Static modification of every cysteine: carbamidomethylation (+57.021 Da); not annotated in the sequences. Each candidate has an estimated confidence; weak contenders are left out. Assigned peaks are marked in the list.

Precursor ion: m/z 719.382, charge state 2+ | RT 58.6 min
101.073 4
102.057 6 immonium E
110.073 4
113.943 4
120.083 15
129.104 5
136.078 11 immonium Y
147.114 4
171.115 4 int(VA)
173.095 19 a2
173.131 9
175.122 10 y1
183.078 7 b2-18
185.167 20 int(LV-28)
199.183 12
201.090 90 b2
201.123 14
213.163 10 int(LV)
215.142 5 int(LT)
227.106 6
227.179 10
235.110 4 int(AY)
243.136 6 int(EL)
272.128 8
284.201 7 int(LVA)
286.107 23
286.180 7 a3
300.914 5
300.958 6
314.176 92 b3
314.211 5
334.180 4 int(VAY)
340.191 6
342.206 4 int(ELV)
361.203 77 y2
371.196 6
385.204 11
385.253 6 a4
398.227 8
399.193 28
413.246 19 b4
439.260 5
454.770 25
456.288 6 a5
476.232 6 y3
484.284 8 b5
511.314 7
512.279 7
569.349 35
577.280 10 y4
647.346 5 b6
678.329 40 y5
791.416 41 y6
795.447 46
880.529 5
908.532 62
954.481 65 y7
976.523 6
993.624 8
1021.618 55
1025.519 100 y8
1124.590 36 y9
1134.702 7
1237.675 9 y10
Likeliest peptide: AELVAYLTTDWR
Assignment confidence: firm, 99%
Elemental formula: C66H100N16O20; Calculated mass: 1436.7300 Da; Bond coverage: 10 of 11; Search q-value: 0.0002; Source protein: Energy-coupling factor transporter ATP-binding protein EcfA2 (ecfAB, A0A1D2KUS5); Organism: Brochothrix thermosphacta; Measured neutral mass: 1436.749 Da; Residues the ladder does not order: A1-E2

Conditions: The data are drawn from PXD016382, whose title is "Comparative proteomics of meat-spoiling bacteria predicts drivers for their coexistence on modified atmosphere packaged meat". The protease here was trypsin. Fragment spectra were generated by HCD and measured on Q Exactive HF-X.